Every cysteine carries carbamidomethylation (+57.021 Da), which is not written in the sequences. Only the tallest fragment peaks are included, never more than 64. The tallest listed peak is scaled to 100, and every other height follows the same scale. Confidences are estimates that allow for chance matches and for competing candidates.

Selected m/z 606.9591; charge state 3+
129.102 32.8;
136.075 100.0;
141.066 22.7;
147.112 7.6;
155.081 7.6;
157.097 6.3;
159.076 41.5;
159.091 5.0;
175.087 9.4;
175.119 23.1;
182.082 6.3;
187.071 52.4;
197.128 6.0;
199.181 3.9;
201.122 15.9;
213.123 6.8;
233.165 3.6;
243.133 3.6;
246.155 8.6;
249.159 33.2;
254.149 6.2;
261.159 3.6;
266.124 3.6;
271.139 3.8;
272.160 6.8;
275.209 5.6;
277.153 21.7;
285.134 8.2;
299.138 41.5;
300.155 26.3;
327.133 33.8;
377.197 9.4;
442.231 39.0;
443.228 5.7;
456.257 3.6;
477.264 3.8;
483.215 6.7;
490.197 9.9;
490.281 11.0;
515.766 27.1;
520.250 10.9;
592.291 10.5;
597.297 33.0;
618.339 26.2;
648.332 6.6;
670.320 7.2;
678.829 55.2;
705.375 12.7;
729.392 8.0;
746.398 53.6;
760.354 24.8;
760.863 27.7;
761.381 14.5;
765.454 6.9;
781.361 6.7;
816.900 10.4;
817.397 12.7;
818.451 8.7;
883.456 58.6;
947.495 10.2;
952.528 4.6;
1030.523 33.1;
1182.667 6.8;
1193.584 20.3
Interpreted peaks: 175.119: y1 +R, 246.155: y2 +A, 377.197: y3 +M, 490.281: y4 +L, 618.339: y5 +Q, 746.398: y6 +Q, 883.456: y7 +H, 442.231: y7^2+, 1030.523: y8 +F, 515.766: y8^2+, 1193.584: y9 +Y, 597.297: y9^2+, 678.829: y10^2+ +Y, 760.354: y11^2+ +Y, 816.900: y12^2+ +L, 187.071: b2 +GE, 300.155: b3 +L, 670.320: y10-NH3^2+, 159.076: a2, 272.160: a3, 243.133: internal-EL, 249.159: internal-LY-CO, 266.124: internal-HQ, 277.153: internal-LY, 285.134: internal-FH, 299.138: internal-YY-CO, 327.133: internal-YY, 490.197: internal-YYY, 136.075: Y immonium, 817.397: y12^2+ isotope
Assignment: GELYYYFHQQLMAR (prob. 0.99)
PTMs: none
Calculated mass: 1817.8559 Da
Precursor error: -0.2 ppm
Matched intensity: 73%
Bonds covered: 12 of 13
Measured neutral mass: 1817.855 Da
Stretches of unproven order: G1-E2

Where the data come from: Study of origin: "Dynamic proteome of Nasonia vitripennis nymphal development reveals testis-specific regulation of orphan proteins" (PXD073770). Organism: Nasonia vitripennis. The protein sample was treated with trypsin for digestion. Instrument used: Q Exactive HF.